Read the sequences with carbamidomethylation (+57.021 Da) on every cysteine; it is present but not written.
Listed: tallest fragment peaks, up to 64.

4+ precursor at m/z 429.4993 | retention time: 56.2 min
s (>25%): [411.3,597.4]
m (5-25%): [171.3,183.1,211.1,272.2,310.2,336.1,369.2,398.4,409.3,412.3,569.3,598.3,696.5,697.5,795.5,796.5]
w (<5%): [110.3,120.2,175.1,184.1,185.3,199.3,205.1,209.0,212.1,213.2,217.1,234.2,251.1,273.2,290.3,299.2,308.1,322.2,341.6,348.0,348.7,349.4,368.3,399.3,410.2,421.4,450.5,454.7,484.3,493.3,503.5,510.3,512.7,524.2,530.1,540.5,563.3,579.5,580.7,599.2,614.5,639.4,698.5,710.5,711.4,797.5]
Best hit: LHAAFGLPIVVSTHPR
Estimated probability: 99%
Close rivals: n/a
Chemical formula: C80H127N23O19 | Calculated monoisotopic mass: 1713.9679 Da | Protein match: UDP-N-acetylglucosamine 2-epimerase (TK0001_1609, A0A2N9ALI2) | Position in protein: 224-239 | Observed mass: 1713.968 Da
Peak annotations: y5 or b6 = 597.4 | y9+++ = 336.1 | y6 = 696.5 | y7 = 795.5 | y3 = 409.3 | y7 iso1 = 796.5 | y7++ = 398.4 | y2 = 272.2 | y9++ = 503.5 | b7 = 710.5 | b3 = 322.2 | y3 iso1 = 410.2 | b2 = 251.1 | y1 = 175.1 | imm F = 120.2 | b7 iso1 = 711.4

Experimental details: The sample under study is from Methylorubrum extorquens PA1. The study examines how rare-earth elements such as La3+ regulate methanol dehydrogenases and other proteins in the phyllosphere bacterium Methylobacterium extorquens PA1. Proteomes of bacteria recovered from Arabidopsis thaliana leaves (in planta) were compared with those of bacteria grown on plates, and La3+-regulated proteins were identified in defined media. Sample details: strain: PA1; material: bacterial cells. Peptides were produced with trypsin as the protease. Run on Orbitrap Fusion, fragmented with HCD. Fragment tolerance: 0.5 m/z.